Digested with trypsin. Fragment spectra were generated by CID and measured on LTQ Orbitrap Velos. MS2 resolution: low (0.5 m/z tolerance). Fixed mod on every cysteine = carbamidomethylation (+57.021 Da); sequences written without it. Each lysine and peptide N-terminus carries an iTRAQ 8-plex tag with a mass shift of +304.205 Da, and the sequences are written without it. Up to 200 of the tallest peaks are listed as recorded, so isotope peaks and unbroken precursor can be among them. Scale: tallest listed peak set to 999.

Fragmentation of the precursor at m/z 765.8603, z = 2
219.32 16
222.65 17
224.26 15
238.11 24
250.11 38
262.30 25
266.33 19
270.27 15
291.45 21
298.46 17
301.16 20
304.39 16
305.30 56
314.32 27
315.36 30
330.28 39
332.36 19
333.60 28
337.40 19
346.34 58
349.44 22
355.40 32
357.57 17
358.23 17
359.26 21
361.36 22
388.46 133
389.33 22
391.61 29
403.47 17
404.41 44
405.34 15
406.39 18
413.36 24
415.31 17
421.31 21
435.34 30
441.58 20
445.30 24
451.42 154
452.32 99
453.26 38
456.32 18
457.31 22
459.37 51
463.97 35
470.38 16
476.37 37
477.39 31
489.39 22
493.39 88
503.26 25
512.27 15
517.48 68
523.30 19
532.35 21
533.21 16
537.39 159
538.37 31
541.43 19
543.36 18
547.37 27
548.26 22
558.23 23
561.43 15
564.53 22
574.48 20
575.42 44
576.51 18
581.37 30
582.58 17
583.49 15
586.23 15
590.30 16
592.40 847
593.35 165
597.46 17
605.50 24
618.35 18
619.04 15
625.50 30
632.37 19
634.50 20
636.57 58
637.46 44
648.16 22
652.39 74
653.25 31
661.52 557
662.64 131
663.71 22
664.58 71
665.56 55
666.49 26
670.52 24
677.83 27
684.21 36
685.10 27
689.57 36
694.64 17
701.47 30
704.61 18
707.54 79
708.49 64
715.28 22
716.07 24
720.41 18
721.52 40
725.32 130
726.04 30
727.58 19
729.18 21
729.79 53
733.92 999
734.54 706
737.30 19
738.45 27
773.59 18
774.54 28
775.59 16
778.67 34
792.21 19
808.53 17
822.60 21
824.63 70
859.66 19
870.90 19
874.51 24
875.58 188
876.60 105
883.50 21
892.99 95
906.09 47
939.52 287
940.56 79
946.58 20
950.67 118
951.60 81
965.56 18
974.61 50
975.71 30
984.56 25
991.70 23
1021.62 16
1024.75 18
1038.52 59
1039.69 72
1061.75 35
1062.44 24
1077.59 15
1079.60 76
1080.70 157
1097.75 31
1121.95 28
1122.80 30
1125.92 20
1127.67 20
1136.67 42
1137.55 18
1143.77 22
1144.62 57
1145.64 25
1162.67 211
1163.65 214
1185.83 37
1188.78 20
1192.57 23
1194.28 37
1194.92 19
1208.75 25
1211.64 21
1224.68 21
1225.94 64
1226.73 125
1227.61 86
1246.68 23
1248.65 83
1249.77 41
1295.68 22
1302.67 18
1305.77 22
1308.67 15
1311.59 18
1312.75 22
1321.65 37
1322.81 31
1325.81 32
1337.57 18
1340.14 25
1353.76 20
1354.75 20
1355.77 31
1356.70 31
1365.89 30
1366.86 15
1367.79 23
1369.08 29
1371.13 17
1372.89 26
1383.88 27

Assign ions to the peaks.
346.34 y3 +GNR, 493.39 y4 +F, 592.40 y5 +V, 707.54 y6 +D, 950.67 y8 +NE, 1079.60 y9 +E, 452.32 b1 +M[+15.9949], 581.37 b2 +E, 939.52 b5 +NED, 1038.52 b6 +V, 575.42 y5-NH3, 1224.68 b8-H2O, 453.26 b1 13C, 576.51 y5-NH3 13C, 593.35 y5 13C, 940.56 b5 13C, 951.60 y8 13C

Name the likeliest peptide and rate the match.
1. M[+15.9949]ENEDVFGNR | very high, 99%

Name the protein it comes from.
Meiosis regulator and mRNA stability factor 1 (Marf1, Q8VIG2, Rattus norvegicus), residues 565 to 574.